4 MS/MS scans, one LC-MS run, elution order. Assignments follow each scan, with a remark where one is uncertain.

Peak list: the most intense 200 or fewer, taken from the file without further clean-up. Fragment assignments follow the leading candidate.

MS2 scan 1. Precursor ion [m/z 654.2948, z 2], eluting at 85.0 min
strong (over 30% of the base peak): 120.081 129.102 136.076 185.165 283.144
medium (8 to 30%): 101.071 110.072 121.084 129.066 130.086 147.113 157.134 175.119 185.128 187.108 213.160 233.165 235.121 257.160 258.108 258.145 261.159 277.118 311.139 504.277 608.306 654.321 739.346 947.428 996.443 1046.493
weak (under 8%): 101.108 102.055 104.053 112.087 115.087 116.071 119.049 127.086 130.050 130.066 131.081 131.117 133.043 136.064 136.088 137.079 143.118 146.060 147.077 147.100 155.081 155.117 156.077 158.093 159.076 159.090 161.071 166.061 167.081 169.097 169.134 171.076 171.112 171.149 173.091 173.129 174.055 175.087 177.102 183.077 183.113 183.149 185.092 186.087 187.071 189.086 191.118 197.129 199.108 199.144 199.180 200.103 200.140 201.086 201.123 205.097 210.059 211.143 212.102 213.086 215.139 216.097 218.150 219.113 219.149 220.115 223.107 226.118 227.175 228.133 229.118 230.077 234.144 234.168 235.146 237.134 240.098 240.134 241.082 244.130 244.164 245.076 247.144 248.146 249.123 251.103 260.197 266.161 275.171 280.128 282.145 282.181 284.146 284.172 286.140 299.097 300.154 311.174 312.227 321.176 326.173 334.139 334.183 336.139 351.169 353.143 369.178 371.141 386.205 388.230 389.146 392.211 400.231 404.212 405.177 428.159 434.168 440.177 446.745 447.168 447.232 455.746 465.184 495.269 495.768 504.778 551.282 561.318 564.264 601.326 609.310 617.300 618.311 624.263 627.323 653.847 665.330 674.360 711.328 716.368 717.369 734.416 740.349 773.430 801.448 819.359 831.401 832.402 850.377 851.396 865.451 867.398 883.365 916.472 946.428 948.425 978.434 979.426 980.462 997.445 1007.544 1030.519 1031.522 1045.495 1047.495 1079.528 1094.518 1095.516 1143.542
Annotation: 101.07 imm Q, 101.11 imm K, 102.06 imm E, 104.05 imm M, 120.08 imm F, 121.08 imm F isotope, 129.10 y1-18, 130.09 y1-17, 136.08 imm Y, 137.08 imm Y isotope, 147.11 y1, 257.16 y2-18, 258.15 y2-17, 275.17 y2, 283.14 a2, 284.15 a2 isotope, 311.14 b2, 334.14 int(GFE), 336.14 int(MGF), 371.14 int(EQM-18), 386.21 y3-18, 389.15 int(EQM), 404.21 y3, 405.18 int(FEQ), 440.18 b3, 465.18 int(MGFE), 551.28 y4, 608.31 y5, 609.31 y5 isotope, 739.35 y6, 740.35 y6 isotope, 850.38 y7-17, 867.40 y7, 978.43 y8-18, 979.43 y8-17, 996.44 y8, 997.45 y8 isotope
Possible identities:
#1 YFEQMGFEQK as its M+1 isotope (high)

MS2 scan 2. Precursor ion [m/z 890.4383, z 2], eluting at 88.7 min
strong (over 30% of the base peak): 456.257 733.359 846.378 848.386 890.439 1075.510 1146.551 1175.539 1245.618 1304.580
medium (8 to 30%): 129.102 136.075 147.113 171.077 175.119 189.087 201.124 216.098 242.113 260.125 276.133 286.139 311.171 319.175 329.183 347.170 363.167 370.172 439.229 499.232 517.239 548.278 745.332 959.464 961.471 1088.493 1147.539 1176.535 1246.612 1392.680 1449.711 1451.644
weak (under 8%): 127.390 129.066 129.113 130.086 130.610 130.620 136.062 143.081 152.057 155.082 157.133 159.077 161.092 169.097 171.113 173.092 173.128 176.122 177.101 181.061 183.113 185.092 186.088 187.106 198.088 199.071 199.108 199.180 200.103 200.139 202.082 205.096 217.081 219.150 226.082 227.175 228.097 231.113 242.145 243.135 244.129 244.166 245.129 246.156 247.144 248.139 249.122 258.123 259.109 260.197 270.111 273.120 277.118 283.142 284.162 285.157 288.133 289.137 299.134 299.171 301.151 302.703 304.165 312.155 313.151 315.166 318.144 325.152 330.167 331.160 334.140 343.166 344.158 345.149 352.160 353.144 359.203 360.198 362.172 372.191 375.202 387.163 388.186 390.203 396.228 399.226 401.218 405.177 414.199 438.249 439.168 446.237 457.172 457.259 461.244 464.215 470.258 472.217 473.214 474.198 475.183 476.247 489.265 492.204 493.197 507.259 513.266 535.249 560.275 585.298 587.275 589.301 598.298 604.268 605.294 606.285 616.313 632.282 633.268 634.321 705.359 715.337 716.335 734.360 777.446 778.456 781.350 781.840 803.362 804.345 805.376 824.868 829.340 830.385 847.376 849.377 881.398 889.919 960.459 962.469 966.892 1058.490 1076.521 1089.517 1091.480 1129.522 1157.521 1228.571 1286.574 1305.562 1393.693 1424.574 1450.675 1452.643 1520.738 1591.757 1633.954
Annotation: 129.11 imm R, 161.09 a2, 171.08 b2-18, 175.12 y1, 176.12 y1 isotope, 189.09 b2, 200.10 int(AAG), 242.11 b3-18, 244.13 int(TAA), 246.16 y2, 260.13 b3, 273.12 int(GQS), 276.13 int(AGF), 285.16 int(VAN), 286.14 int(IDG), 299.17 int(ANI), 301.15 int(TAAG), 304.17 int(GFV), 313.15 b4-18, 331.16 b4, 343.17 y3-17, 347.17 int(AAGF), 360.20 y3, 370.17 b5-18, 375.20 int(AGFV), 388.19 b5, 414.20 int(ANID), 461.24 y4, 507.26 a6, 517.24 b6-18, 535.25 b6, 548.28 y5, 616.31 b7-18, 634.32 b7, 705.36 b8, 715.34 y7-18, 733.36 y7, 734.36 y7 isotope, 830.39 y8-18, 848.39 y8, 890.44 prec^2, 961.47 y9, 962.47 y9 isotope, 1058.49 y10-17, 1075.51 y10, 1076.52 y10 isotope, 1129.52 y11-17, 1146.55 y11, 1245.62 y12, 1246.61 y12 isotope, 1392.68 y13, 1393.69 y13 isotope, 1449.71 y14, 1520.74 y15
Possible identities:
#1 STAAGFVANIDGQSTNAR (high)

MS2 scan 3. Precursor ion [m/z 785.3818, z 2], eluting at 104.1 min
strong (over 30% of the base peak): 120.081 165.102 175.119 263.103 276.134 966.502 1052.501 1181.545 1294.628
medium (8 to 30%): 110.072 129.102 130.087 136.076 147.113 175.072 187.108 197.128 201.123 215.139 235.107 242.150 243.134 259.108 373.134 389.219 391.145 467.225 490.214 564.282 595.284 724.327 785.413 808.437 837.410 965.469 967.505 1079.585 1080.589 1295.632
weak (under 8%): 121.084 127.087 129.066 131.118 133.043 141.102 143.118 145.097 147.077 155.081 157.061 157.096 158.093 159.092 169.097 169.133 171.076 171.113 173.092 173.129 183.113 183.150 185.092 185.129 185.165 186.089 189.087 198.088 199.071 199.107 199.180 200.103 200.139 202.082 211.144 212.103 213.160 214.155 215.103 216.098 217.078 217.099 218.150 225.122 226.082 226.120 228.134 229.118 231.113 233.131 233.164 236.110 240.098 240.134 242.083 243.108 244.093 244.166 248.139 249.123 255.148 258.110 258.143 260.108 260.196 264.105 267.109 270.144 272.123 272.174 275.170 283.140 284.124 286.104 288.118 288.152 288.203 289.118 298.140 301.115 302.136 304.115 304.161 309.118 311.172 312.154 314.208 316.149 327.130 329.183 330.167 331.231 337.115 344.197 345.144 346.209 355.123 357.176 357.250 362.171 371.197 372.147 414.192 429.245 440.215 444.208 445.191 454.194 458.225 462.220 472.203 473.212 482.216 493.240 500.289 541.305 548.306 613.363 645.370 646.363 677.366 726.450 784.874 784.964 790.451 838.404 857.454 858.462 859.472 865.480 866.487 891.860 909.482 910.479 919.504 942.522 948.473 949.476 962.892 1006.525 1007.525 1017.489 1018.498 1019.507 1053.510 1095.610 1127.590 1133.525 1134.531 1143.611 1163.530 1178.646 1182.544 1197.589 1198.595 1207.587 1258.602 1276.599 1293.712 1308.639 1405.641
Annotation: 120.08 imm F, 121.08 imm F isotope, 129.10 y1-18, 130.09 y1-17, 147.11 y1, 235.11 a2, 236.11 a2 isotope, 258.14 y2-17, 263.10 b2, 264.11 b2 isotope, 275.17 y2, 329.18 y3-17, 346.21 y3, 362.17 b3, 429.25 y4-64, 493.24 y4, 564.28 y5, 613.36 y6-64, 677.37 y6, 726.45 y7-64, 790.45 y7, 942.52 y9-64, 1006.53 y9, 1007.53 y9 isotope, 1405.64 b13-18
Possible identities:
#1 FDVSN(+0.98)SELLAM(+15.99)AQK (medium)
#2 FDVSNSELLAM(+15.99)AQK as its M+1 isotope (very low)
Deamidation and a 13C precursor both add about 1 Da.

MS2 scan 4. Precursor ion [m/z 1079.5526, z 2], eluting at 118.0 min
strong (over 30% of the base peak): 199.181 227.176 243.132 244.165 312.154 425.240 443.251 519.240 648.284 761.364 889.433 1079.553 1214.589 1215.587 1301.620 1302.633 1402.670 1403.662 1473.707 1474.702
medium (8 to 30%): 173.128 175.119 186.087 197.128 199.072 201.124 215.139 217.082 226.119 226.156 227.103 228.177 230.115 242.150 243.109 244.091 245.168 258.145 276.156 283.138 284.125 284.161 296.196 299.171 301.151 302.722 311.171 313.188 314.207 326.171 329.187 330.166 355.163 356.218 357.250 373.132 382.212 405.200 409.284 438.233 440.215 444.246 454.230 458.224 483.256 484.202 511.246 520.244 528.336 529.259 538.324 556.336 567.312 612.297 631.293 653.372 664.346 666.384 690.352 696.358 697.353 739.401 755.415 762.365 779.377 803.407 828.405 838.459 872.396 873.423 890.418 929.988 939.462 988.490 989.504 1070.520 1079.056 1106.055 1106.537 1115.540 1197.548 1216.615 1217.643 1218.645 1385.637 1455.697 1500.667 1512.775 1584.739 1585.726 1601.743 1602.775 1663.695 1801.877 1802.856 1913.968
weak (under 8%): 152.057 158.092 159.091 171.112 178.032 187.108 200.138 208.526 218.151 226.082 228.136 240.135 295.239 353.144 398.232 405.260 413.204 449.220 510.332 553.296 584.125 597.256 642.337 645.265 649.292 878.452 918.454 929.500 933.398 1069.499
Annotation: 173.13 int(SL-28), 199.07 int(ES-18), 199.18 a2, 200.14 int(VQ-28), 201.12 int(SL), 215.14 int(LE-28), 217.08 int(ES), 226.08 int(EN-18), 227.10 int(PE), 227.18 b2, 228.14 int(VQ), 228.18 b2 isotope, 242.15 int(LQ), 243.13 int(LE), 244.09 int(EN), 258.15 y2-18, 276.16 y2, 283.14 int(QAT-18), 301.15 int(QAT), 312.15 int(LES-18), 313.19 int(LQA), 326.17 int(PEV), 330.17 int(LES), 356.22 b3, 405.20 y3, 413.20 int(SPEV), 425.24 b4-18, 443.25 b4, 454.23 int(PEVQ), 458.22 int(ESLQ), 519.24 y4, 520.24 y4 isotope, 528.34 a5, 538.32 b5-18, 556.34 b5, 567.31 int(PEVQL), 648.28 y5, 649.29 y5 isotope, 666.38 b6-18, 696.36 int(PEVQLE), 761.36 y6, 762.37 y6 isotope, 838.46 b8-18, 872.40 y7-17, 889.43 y7, 988.49 y8, 1079.06 prec^2, 1079.55 prec^2 isotope, 1197.55 y10-17, 1214.59 y10, 1215.59 y10 isotope, 1301.62 y11, 1302.63 y11 isotope, 1385.64 y12-17, 1402.67 y12, 1403.66 y12 isotope, 1455.70 y13-18, 1473.71 y13, 1474.70 y13 isotope, 1584.74 y14-17, 1601.74 y14, 1801.88 y16
Possible identities:
#1 LLESLQATSPEVQLENEEK as its M+1 isotope (high)

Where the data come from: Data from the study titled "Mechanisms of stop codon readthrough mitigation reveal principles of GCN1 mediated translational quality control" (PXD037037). The study covers Caenorhabditis elegans and Homo sapiens. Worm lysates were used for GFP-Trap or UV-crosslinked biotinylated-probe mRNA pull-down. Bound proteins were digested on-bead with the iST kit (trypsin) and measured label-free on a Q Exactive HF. Digestion of the proteins employed trypsin. Recorded with HCD fragmentation (instrument: Q Exactive HF).